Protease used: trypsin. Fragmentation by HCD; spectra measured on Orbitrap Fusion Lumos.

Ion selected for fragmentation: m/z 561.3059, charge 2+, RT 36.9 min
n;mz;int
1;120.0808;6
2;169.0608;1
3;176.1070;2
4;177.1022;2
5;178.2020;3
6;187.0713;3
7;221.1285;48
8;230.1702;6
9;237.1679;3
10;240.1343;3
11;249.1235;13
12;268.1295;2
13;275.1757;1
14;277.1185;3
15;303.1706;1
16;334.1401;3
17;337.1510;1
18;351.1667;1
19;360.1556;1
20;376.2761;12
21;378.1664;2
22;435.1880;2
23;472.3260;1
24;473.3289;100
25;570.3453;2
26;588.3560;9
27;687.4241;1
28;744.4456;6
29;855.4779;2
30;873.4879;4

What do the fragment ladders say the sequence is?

The 2+ precursor at m/z 561.3059 corresponds to a neutral mass of 1120.597 Da.

y series, read from the C-terminus, beginning at water plus a proton (19.018):
y1 376.2761: +357.2583 = K(+229.16)
y2 473.3289: +97.0528 = P
y3 588.3560: +115.0271 = D
y4 687.4241: +99.0681 = V
y5 744.4456: +57.0215 = G
y6 873.4879: +129.0423 = E
Between the last y ion and the whole peptide (MH+): 248.12 = a gap consistent with F + T

b series read N-terminus first; origin at a proton (1.007):
b2 249.1235: +248.1162 = a gap consistent with F + T
b3 378.1664: +129.0429 = E
b4 435.1880: +57.0216 = G

Together the steps give [248.1162]EGVDPK[TMT6plex], with each open stretch written as its mass.

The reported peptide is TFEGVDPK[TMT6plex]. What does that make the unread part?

The gap of 248.1162 is TF, calculated 248.116.
Peptide mass: 1120.597 Da (calculated).

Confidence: 0.99
Matched peaks: {"y1": 376.2761, "y2": 473.3289, "y3": 588.3560, "y4": 687.4241, "y5": 744.4456, "y6": 873.4879, "b2": 249.1235, "b3": 378.1664, "b4": 435.1880, "y3-H2O": 570.3453, "y6-H2O": 855.4779, "b3-H2O": 360.1556, "a2": 221.1285, "internal EG-H2O": 169.0608, "internal EG": 187.0713, "internal FE": 277.1185, "internal FEG": 334.1401, "immonium F": 120.0808, "cleaved tag": 230.1702}